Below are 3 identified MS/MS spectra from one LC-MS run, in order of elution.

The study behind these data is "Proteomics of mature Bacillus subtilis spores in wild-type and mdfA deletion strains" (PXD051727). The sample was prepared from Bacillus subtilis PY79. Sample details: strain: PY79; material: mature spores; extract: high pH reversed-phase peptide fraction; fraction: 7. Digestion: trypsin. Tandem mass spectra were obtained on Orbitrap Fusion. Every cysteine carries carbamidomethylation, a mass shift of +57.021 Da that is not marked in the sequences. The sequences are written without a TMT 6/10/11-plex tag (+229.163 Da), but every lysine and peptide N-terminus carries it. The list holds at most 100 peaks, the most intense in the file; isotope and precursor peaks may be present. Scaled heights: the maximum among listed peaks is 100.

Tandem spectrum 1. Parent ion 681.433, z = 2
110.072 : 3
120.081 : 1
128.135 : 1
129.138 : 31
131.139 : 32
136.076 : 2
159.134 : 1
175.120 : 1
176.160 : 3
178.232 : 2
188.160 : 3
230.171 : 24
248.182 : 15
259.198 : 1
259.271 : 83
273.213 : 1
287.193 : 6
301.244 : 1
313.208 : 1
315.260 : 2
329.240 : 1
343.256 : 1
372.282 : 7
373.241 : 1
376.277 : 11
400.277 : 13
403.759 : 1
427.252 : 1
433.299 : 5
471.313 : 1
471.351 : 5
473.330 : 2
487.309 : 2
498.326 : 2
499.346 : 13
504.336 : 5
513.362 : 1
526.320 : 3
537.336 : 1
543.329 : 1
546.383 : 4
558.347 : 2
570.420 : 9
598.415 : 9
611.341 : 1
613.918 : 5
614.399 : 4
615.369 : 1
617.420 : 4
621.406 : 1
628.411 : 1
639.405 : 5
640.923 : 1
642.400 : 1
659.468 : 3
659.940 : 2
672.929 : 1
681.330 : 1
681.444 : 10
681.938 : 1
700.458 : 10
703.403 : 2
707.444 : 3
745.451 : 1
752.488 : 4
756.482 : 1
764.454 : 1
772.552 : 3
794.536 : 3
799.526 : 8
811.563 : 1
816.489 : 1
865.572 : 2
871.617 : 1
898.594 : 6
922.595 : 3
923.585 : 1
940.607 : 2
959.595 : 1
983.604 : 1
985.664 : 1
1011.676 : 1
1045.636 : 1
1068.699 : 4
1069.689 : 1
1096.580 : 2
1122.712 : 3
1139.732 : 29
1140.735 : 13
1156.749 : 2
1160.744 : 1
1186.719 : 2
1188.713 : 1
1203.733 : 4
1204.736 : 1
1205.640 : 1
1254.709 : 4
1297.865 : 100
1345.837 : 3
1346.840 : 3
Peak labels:
- y1 +K, 376.277
- y2 +Q, 504.336
- y3 +L, 617.420
- y4 +M[Oxidation], 764.454
- b1 +G, 287.193
- b2 +I, 400.277
- b3 +V, 499.346
- b4 +V, 598.415
- b5 +M[Oxidation], 745.451
- y2-NH3, 487.309
- y4-CH4SO, 700.458
- y5-CH4SO, 799.526
- y6-CH4SO, 898.594
- y7-CH4SO, 1011.676
- b6-CH4SO, 794.536
- b7-CH4SO, 922.595
- a1, 259.198
- a2, 372.282
- a3, 471.351
- a4, 570.420
- parent-NH3(2+), 672.929
- whole tag, 230.171
- reporter, 128.135
- reporter, 129.138
- reporter, 131.139
Candidate: GIVVM[Oxidation]LQK
Confidence: very high
Share of listed intensity explained: 35%; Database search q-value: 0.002; Protein match: Ribosomal RNA small subunit methyltransferase A (rsmA, P37468); Organism: Bacillus subtilis; Order taken from the database: none
Likely co-fragmented peptide: M[Oxidation]NVLIIGK (2+, m/z 681.43): y2 433.299, y3 546.383, y4 659.468, b4 703.403, y5 772.552, b5 816.489, y6 871.617, y7 985.664

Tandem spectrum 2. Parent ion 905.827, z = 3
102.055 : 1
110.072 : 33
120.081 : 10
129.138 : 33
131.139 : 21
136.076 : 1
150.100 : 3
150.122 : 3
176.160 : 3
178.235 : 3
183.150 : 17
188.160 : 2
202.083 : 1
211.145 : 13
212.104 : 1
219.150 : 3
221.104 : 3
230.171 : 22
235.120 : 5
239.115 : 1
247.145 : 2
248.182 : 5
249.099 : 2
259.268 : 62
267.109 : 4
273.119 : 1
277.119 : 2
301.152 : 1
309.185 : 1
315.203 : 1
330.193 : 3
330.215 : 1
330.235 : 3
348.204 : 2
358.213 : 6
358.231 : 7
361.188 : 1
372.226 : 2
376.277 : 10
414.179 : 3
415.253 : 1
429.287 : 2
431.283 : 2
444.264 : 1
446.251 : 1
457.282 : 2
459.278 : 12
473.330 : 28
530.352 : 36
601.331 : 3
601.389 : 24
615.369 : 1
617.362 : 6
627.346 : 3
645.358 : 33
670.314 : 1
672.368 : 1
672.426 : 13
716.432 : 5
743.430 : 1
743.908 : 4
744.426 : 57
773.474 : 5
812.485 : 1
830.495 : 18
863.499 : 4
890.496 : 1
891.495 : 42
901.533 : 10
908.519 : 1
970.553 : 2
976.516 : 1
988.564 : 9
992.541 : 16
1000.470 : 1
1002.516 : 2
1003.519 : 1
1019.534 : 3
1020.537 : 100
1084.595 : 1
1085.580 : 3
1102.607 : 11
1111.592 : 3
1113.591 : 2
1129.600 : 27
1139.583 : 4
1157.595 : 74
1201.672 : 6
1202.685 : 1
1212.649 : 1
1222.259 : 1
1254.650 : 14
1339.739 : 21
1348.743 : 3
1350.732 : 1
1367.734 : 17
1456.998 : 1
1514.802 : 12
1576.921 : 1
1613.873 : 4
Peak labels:
- y1 +K, 376.277
- y2 +P, 473.330
- y3 +G, 530.352
- y4 +A, 601.389
- y5 +A, 672.426
- y6 +T, 773.474
- y7 +G, 830.495
- y8 +A, 901.533
- y9 +S, 988.564
- y10 +N, 1102.607
- y11 +V, 1201.672
- y12 +F, 1348.743
- b1 +Q, 358.231
- b2 +T, 459.278
- b3 +W, 645.358
- b4 +V, 744.426
- b5 +F, 891.495
- b6 +E, 1020.537
- b7 +H, 1157.595
- b8 +P, 1254.650
- b9 +I, 1367.734
- b10 +F, 1514.802
- b11 +V, 1613.873
- y7-H2O, 812.485
- y9-H2O, 970.553
- y10-H2O, 1084.595
- y10-NH3, 1085.580
- b3-H2O, 627.346
- b7-H2O, 1139.583
- a1, 330.235
- a2, 431.283
- a3, 617.362
- a4, 716.432
- a5, 863.499
- a6, 992.541
- a7, 1129.600
- a9, 1339.739
- int. PI-CO, 183.150
- int. NS, 202.083
- int. PI, 211.145
- int. VF-CO, 219.150
- int. HP, 235.120
- int. EH-CO, 239.115
- int. VF, 247.145
- int. EH-H2O, 249.099
- int. EH, 267.109
- int. NSA, 273.119
- int. FE, 277.119
- int. VNS, 301.152
- int. HPI, 348.204
- int. PIF, 358.213
- int. FVN, 361.188
- int. FEH, 414.179
- int. PIFV, 457.282
- imm E, 102.055
- imm H, 110.072
- imm F, 120.081
- whole tag, 230.171
- reporter, 129.138
- reporter, 131.139
- y11 isotope, 1202.685
Candidate: QTWVFEHPIFVNSAGTAAGPK
Confidence: very high
Share of listed intensity explained: 86%; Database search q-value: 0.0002; Protein match: Stage V sporulation protein AD (spoVAD, P40869); Organism: Bacillus subtilis; Order taken from the database: none

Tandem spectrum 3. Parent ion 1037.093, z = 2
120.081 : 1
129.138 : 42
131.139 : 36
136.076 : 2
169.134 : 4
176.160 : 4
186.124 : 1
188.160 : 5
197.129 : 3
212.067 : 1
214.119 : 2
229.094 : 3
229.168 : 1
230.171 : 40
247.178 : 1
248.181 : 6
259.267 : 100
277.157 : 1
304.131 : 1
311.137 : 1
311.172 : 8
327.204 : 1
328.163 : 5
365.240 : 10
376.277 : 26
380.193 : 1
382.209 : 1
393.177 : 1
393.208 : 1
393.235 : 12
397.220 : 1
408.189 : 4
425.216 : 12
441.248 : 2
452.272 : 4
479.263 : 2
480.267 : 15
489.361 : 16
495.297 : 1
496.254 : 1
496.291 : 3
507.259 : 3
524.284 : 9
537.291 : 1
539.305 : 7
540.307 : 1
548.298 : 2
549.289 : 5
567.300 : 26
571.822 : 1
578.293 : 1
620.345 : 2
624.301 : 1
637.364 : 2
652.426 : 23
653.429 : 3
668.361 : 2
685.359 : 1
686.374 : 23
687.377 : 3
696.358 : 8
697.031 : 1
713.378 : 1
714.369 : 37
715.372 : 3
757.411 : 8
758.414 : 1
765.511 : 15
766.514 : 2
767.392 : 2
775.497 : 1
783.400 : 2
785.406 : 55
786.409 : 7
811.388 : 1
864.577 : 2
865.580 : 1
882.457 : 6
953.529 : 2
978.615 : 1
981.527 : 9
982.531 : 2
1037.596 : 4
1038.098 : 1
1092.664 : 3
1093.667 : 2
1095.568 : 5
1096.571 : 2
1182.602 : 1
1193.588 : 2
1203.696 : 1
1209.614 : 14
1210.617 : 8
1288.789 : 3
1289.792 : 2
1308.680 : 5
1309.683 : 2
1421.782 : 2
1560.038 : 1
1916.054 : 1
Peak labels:
- y1 +K, 376.277
- y2 +I, 489.361
- y3 +Y, 652.426
- y4 +I, 765.511
- y5 +V, 864.577
- y6 +N, 978.615
- y7 +N, 1092.664
- y9 +PV, 1288.789
- b1 +Y, 393.235
- b2 +S, 480.267
- b3 +S, 567.300
- b4 +F, 714.369
- b5 +A, 785.406
- b6 +P, 882.457
- b7 +V, 981.527
- b8 +N, 1095.568
- b9 +N, 1209.614
- b10 +V, 1308.680
- b3-H2O, 549.289
- b4-H2O, 696.358
- b5-H2O, 767.392
- a1, 365.240
- a2, 452.272
- a3, 539.305
- a4, 686.374
- a5, 757.411
- a7, 953.529
- int. PV-CO, 169.134
- int. VN-CO, 186.124
- int. PV, 197.129
- int. VN, 214.119
- int. NN, 229.094
- int. IY, 277.157
- int. PVN, 311.172
- int. NVI, 327.204
- int. VNN, 328.163
- int. APVN, 382.209
- int. SSFA, 393.177
- int. PVNN, 425.216
- int. NNVI, 441.248
- int. PVNNV, 524.284
- imm F, 120.081
- imm Y, 136.076
- whole tag, 230.171
- reporter, 129.138
- reporter, 131.139
- a3 isotope, 540.307
- y3 isotope, 653.429
- a4 isotope, 687.377
- b4 isotope, 715.372
- a5 isotope, 758.414
- y4 isotope, 766.514
- b5 isotope, 786.409
- y5 isotope, 865.580
- b7 isotope, 982.531
- y7 isotope, 1093.667
- b8 isotope, 1096.571
- b9 isotope, 1210.617
- y9 isotope, 1289.792
- b10 isotope, 1309.683
Candidate: YSSFAPVNNVIYIK
Confidence: very high
Share of listed intensity explained: 76%; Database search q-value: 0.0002; Protein match: Putative phosphoesterase YjcG (yjcG, O31629); Organism: Bacillus subtilis; Order taken from the database: none